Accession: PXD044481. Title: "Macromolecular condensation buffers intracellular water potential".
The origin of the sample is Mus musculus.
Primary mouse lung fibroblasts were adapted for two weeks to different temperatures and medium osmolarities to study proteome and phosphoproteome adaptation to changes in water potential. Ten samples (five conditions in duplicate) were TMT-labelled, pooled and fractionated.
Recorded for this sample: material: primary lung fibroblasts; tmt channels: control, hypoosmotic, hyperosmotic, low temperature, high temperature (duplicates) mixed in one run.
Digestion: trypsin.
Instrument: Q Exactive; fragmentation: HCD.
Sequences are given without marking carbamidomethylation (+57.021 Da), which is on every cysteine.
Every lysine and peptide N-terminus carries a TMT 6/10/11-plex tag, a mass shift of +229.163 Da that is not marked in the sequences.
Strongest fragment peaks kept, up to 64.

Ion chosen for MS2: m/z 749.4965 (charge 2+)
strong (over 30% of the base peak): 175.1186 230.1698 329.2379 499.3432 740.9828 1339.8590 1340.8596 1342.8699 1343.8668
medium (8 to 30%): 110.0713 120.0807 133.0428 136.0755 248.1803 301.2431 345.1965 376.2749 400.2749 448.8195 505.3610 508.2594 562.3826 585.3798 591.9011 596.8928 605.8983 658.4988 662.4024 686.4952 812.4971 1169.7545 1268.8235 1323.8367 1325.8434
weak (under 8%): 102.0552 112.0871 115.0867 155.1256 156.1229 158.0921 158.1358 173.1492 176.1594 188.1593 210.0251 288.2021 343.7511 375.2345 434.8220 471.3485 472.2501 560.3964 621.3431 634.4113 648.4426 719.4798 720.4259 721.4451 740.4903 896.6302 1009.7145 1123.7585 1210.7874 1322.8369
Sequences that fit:
1) VKPLLNSIR: 99%
Modifications: only the fixed ones; Calculated mass: 1496.9808 Da; Mass error: -1.6 ppm; Intensity explained: 47%; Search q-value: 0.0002; Observed mass: 1496.978 Da; Order taken from the database: P3-L4
Assigned peaks: 175.1186 y1 | 288.2021 y2 | 375.2345 y3 | 812.4971 y7 | 1169.7545 y8 | 585.3798 y8^2+ | 329.2379 b1 | 686.4952 b2 | 896.6302 b4 | 448.8195 b4^2+ | 1009.7145 b5 | 505.3610 b5^2+ | 1123.7585 b6 | 562.3826 b6^2+ | 1210.7874 b7 | 605.8983 b7^2+ | 158.0921 y1-NH3 | 472.2501 y4-NH3 | 596.8928 b7-H2O^2+ | 301.2431 a1 | 658.4988 a2 | 740.4903 parent-H2O^2+ | 740.9828 parent-NH3^2+ | 112.0871 imm. R-NH3 | 230.1698 cleaved tag